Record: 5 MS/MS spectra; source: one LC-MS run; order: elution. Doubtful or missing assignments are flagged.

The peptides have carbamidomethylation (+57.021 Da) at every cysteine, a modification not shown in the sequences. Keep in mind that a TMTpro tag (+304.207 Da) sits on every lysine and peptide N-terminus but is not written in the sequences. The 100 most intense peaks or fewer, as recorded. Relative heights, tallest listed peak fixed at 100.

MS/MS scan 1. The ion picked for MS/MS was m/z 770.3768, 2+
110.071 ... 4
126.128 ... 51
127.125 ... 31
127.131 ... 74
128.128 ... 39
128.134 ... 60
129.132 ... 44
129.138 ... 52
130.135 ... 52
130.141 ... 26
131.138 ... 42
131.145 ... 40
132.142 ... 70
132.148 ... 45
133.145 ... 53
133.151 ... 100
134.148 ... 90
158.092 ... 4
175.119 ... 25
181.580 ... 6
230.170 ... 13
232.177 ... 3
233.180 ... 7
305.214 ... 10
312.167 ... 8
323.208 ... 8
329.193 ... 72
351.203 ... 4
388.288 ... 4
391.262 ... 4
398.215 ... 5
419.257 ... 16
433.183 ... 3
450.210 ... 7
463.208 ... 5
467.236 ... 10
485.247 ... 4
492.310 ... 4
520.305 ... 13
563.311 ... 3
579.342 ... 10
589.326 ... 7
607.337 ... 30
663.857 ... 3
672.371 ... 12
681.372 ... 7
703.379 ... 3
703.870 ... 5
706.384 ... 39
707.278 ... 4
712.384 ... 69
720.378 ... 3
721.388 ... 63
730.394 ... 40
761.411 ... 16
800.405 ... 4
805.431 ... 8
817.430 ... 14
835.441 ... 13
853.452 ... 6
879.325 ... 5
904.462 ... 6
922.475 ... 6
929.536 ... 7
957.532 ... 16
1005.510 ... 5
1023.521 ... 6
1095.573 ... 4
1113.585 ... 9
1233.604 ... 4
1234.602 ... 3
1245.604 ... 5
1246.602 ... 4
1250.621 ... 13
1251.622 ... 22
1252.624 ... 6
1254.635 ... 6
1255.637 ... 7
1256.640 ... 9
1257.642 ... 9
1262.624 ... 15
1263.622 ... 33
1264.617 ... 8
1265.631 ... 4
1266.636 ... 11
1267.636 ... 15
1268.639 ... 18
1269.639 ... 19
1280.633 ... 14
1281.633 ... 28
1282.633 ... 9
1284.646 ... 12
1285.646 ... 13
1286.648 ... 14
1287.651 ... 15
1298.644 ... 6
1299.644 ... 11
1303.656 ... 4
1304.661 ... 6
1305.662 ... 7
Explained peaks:
y1 +R 175.12
y3 +PG 329.19
b1 +N 419.26
b2 +T 520.31
b3 +S 607.34
b5 +PG 761.41
b7 +PV 957.53
y1-NH3 158.09
y3-NH3 312.17
y4-H3PO4 398.22
y5-H3PO4 485.25
y7-H3PO4 681.37
y9-H3PO4 835.44
y10-H3PO4 922.48
y11-H3PO4 1023.52
b3-H2O 589.33
b9-H3PO4 1113.59
a1 391.26
a2 492.31
a3 579.34
a7 929.54
prec-H3PO4++ 721.39
internal-PGPV 351.20
tag ion 305.21
tag reporter 126.13
tag reporter 127.13
tag reporter 127.13
tag reporter 128.13
tag reporter 128.13
tag reporter 129.13
tag reporter 129.14
tag reporter 130.14
tag reporter 130.14
tag reporter 131.14
tag reporter 131.15
tag reporter 132.14
tag reporter 132.15
tag reporter 133.15
tag reporter 133.15
tag reporter 134.15
Match: NTSPGPVSS[+79.9663]PGR
ID confidence: 0.98
Alternatives: none close
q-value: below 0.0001; From protein: Proline-rich protein 36 (PRR36, Q9H6K5); Order not fixed by the main ion series: P4-G5, P6-V7, S8-S9, P10-G11

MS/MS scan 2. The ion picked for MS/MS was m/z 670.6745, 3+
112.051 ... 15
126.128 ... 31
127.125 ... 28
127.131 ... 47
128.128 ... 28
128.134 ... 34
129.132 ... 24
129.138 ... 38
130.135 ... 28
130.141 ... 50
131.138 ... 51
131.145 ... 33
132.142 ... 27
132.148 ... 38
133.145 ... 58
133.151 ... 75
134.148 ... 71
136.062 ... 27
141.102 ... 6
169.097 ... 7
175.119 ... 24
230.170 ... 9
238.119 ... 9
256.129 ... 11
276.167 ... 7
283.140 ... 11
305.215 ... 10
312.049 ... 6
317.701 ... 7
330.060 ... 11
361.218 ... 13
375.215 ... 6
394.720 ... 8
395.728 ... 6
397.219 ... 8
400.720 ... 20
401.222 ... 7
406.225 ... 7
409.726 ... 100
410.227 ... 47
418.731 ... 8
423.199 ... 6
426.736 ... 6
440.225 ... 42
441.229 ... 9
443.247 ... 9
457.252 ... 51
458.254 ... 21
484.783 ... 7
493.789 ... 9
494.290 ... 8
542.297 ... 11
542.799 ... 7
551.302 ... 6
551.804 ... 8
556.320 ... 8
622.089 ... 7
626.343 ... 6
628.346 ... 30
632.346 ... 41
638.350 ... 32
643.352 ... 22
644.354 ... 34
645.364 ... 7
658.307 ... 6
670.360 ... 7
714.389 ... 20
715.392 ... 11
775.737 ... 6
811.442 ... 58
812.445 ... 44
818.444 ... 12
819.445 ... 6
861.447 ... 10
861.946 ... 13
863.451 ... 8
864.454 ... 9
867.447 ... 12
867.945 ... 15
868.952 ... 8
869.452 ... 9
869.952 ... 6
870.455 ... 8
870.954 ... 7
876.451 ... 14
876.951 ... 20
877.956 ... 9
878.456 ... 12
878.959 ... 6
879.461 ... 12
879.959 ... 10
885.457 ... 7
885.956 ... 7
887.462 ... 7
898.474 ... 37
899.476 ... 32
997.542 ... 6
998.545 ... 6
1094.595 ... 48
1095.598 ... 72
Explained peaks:
y1 +R 175.12
y4 +PGQ 457.25
y5 +V 556.32
y6 +S 643.35
y7 +A 714.39
y8 +P 811.44
y8++ 406.23
y9 +S 898.47
y10 +V 997.54
y11 +P 1094.60
b4++ 375.22
y4-NH3 440.23
y8-H2O++ 397.22
b5-H3PO4 818.44
b5-H3PO4++ 409.73
b8-H3PO4++ 551.30
internal-PA-CO 141.10
internal-PA 169.10
internal-SPA-H2O 238.12
internal-SPA 256.13
internal-PGQ 283.14
tag ion 305.22
tag reporter 126.13
tag reporter 127.13
tag reporter 127.13
tag reporter 128.13
tag reporter 128.13
tag reporter 129.13
tag reporter 129.14
tag reporter 130.14
tag reporter 130.14
tag reporter 131.14
tag reporter 131.15
tag reporter 132.14
tag reporter 132.15
tag reporter 133.15
tag reporter 133.15
tag reporter 134.15
b5-H3PO4++ iso1 410.23
y4-NH3 iso1 441.23
y4 iso1 458.25
y7 iso1 715.39
y8 iso1 812.45
b5-H3PO4 iso1 819.45
y9 iso1 899.48
y10 iso1 998.55
Match: RNSSS[+79.9663]PVSPASVPGQR
ID confidence: 0.80
Alternatives: RNSS[+79.9663]SPVSPASVPGQR, probability 0.20
Too few site-determining ions to place the modification firmly.
From protein: Probable E3 ubiquitin-protein ligase IRF2BPL (IRF2BPL, Q9H1B7)

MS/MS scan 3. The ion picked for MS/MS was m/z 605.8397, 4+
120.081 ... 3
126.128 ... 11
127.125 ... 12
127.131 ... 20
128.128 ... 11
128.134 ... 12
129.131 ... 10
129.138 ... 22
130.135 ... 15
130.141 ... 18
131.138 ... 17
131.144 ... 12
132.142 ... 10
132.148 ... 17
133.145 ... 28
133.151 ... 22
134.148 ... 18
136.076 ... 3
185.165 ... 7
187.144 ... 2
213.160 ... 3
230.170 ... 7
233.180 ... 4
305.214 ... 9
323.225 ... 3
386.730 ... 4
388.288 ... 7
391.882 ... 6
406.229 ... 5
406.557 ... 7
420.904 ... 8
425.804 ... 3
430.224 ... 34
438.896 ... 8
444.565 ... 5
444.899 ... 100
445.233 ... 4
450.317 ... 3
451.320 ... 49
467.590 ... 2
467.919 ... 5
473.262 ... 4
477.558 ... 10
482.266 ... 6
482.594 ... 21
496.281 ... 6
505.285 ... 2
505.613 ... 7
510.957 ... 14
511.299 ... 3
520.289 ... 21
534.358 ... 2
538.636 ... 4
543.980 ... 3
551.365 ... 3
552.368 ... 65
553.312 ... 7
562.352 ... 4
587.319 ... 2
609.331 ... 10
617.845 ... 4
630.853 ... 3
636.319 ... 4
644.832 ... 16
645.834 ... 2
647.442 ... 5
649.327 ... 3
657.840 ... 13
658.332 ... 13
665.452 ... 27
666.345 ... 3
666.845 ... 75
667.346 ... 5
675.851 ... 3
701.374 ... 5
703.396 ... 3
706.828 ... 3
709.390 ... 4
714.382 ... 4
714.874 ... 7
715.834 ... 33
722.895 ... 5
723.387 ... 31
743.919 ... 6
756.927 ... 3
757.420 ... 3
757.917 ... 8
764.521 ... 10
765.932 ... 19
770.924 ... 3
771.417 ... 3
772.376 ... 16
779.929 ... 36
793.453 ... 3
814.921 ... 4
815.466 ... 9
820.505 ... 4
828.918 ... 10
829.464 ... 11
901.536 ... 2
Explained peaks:
y1 +K 451.32
y2 +T 552.37
y3 +L 665.45
y4 +V 764.52
b9++ 715.83
b9+++ 477.56
b10++ +I 772.38
b11++ +I 828.92
y2-H2O 534.36
y3-H2O 647.44
b8-H3PO4++ 609.33
b9-H3PO4++ 666.85
b9-H2O++ 706.83
b10-H3PO4++ 723.39
b11-H3PO4++ 779.93
b12-H3PO4++ 829.46
internal-IV-CO 185.17
internal-IV 213.16
tag ion 305.21
tag reporter 126.13
tag reporter 127.13
tag reporter 127.13
tag reporter 128.13
tag reporter 128.13
tag reporter 129.13
tag reporter 129.14
tag reporter 130.14
tag reporter 130.14
tag reporter 131.14
tag reporter 131.14
tag reporter 132.14
tag reporter 132.15
tag reporter 133.15
tag reporter 133.15
tag reporter 134.15
b9-H3PO4++ iso1 667.35
Match: S[+79.9663]TSRDRLDDIIVLTK
ID confidence: 0.55
Alternatives: ST[+79.9663]SRDRLDDIIVLTK, probability 0.25; STS[+79.9663]RDRLDDIIVLTK, probability 0.20
Too few site-determining ions to place the modification firmly.
From protein: LysM and putative peptidoglycan-binding domain-containing protein 3 (LYSMD3, Q7Z3D4)

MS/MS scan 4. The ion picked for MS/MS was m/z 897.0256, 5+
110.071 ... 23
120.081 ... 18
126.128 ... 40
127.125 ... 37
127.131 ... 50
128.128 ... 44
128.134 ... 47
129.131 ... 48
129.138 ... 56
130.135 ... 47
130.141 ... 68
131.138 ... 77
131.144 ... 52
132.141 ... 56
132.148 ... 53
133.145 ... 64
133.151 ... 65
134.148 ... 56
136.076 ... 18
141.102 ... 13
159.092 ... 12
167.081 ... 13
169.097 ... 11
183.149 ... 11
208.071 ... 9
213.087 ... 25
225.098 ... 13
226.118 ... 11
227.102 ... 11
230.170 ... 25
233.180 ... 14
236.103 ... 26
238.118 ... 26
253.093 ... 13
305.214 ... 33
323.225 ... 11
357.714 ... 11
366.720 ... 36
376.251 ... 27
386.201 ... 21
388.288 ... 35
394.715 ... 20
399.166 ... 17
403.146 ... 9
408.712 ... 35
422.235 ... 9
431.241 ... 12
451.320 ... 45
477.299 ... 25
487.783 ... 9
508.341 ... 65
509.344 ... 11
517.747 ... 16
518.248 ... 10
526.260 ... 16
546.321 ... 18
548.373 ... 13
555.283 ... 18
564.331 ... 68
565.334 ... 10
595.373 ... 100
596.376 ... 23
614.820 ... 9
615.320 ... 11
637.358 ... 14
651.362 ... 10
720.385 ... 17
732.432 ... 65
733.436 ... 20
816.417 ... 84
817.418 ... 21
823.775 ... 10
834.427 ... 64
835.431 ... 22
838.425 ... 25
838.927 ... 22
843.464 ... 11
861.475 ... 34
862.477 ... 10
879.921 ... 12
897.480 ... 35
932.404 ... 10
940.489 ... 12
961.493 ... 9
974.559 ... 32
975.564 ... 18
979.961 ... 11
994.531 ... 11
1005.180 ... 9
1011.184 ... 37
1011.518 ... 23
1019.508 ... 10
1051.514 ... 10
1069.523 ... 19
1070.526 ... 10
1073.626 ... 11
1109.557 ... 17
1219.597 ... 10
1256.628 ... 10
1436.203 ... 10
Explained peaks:
y1 +K 451.32
y2 +G 508.34
y3 +S 595.37
y4 +H 732.43
y4++ 366.72
y5 +E 861.48
y5++ 431.24
y6 +L 974.56
y6++ 487.78
y7 +V 1073.63
y9++ +AE 637.36
y13++ 838.43
y15++ +FV 961.49
y17+++ +KD 823.78
b1 +A 376.25
b2 +T 477.30
b3 +S 564.33
b4 +S 651.36
b6 +S[+79.9663]N 932.40
y4-H2O++ 357.71
y5-H2O 843.46
y5-H2O++ 422.24
b3-H2O 546.32
b5-H3PO4 720.39
b6-H3PO4 834.43
internal-PA-CO 141.10
internal-PA 169.10
internal-PD 213.09
internal-HS 225.10
internal-PDW 399.17
internal-TDAD 403.15
internal-YK 596.38
internal-DWYK 897.48
internal-PDWYK 994.53
internal-PDWYKD 1109.56
imm H 110.07
imm F 120.08
imm Y 136.08
imm W 159.09
tag ion 305.21
tag reporter 126.13
tag reporter 127.13
tag reporter 127.13
tag reporter 128.13
tag reporter 128.13
tag reporter 129.13
tag reporter 129.14
tag reporter 130.14
tag reporter 130.14
tag reporter 131.14
tag reporter 131.14
tag reporter 132.14
tag reporter 132.15
tag reporter 133.15
tag reporter 133.15
tag reporter 134.15
y2 iso1 509.34
b3 iso1 565.33
y4 iso1 733.44
b6-H3PO4 iso1 835.43
y13++ iso1 838.93
y5 iso1 862.48
y6 iso1 975.56
Match: ATSSS[+79.9663]NPSS[+79.9663]PAPDWYKDFVTDADAEVLEHSGK
ID confidence: 0.75
Alternatives: ATSSS[+79.9663]NPS[+79.9663]SPAPDWYKDFVTDADAEVLEHSGK, probability 0.20
Too few site-determining ions to place the modification firmly.
From protein: Transcriptional regulator ATRX (ATRX, P46100)

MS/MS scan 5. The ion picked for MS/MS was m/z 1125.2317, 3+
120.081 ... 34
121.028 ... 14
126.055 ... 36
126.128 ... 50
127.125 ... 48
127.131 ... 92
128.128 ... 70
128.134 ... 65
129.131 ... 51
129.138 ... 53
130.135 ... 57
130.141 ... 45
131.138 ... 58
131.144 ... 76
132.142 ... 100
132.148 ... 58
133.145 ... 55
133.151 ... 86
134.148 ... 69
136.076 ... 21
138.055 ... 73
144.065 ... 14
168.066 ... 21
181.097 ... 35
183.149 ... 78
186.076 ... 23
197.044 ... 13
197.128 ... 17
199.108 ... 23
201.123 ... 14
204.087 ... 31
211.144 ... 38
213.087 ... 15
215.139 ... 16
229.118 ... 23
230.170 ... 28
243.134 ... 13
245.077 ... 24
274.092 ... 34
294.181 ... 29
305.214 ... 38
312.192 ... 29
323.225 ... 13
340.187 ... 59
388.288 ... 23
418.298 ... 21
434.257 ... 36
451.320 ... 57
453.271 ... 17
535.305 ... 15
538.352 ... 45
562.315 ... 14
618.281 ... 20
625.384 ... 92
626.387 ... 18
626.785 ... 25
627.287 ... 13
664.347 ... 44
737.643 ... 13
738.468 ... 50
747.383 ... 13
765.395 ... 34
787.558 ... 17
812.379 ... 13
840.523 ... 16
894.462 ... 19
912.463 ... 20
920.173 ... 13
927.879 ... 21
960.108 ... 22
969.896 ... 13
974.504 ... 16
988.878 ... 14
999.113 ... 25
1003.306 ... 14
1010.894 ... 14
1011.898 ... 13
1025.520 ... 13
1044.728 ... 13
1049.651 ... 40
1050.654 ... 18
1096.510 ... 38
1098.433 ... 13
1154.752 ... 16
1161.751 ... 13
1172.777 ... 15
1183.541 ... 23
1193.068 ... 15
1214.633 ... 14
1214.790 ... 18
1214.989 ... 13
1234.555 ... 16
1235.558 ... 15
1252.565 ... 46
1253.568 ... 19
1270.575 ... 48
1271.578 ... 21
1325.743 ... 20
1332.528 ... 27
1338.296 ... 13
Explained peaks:
y1 +K 451.32
y2 +S 538.35
y3 +S 625.38
y4 +I 738.47
y7 +PTL 1049.65
b1 +E 434.26
b2 +T 535.31
b3 +E 664.35
b4 +T 765.40
b5 +F 912.46
b4-H2O 747.38
b7-H3PO4 1096.51
b8-H3PO4 1183.54
b9-H3PO4 1270.58
internal-PTL-H2O 294.18
internal-PTL 312.19
internal-PIE 340.19
internal-PIEI 453.27
imm F 120.08
tag ion 305.21
tag reporter 126.13
tag reporter 127.13
tag reporter 127.13
tag reporter 128.13
tag reporter 128.13
tag reporter 129.13
tag reporter 129.14
tag reporter 130.14
tag reporter 130.14
tag reporter 131.14
tag reporter 131.14
tag reporter 132.14
tag reporter 132.15
tag reporter 133.15
tag reporter 133.15
tag reporter 134.15
y3 iso1 626.39
y7 iso1 1050.65
b9-H3PO4 iso1 1271.58
Match: ETETFS[+79.9663]DSSPIEIIDEFPTLISSK
ID confidence: 0.75
Alternatives: ETETFSDS[+79.9663]SPIEIIDEFPTLISSK, probability 0.10; ETETFSDSS[+79.9663]PIEIIDEFPTLISSK, probability 0.10
Too few site-determining ions to place the modification firmly.
From protein: Reticulon-4 (RTN4, Q9NQC3)

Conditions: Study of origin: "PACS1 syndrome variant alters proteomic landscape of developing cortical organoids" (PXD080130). The sample is from Homo sapiens. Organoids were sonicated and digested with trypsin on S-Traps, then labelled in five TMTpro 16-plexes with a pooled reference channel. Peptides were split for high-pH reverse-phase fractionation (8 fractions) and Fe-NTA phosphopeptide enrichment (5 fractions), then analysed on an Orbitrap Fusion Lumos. Experimental condition: material: cortical organoids. The peptides result from digestion with trypsin. Instrument and fragmentation method: Orbitrap Fusion Lumos, HCD.